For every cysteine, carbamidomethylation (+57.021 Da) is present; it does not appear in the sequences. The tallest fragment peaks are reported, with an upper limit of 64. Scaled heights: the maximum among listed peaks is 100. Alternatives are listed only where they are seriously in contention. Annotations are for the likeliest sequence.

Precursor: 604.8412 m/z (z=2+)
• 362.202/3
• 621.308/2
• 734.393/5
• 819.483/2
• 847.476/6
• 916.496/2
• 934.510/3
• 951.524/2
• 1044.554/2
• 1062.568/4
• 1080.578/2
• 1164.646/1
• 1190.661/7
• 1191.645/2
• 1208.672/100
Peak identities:
1208.672	precursor
847.476	b7
734.393	b6
1062.568	b9
934.510	b8
362.202	y3
621.308	b5
1044.554	b9-H2O
916.496	b8-H2O
951.524	y8
819.483	a7
Rank 1: RTPEHLISQK (0.99)
PTMs: none; Formula: C52H89N17O16; Precursor error: +0.4 ppm; Explained intensity: 91%; Cleavages seen: 6 of 9; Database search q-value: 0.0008; Protein: Breast cancer type 2 susceptibility protein (BRCA2, P51587); Taxon: Homo sapiens; Measured neutral mass: 1207.668 Da

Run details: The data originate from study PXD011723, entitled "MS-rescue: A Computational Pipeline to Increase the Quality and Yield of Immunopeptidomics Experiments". Origin (species): Homo sapiens. Sample conditions: strain: Jurkat; material: cells; health: T-cell acute lymphoblastic leukemia; treatment: lysis with sodium deoxycholate; dose: 0.25% (w/v); extract: HLA class I immunoprecipitation (W6/32); fraction: pooled odd fractions. The samples were not digested with a protease. Which instrument? Orbitrap Fusion Lumos.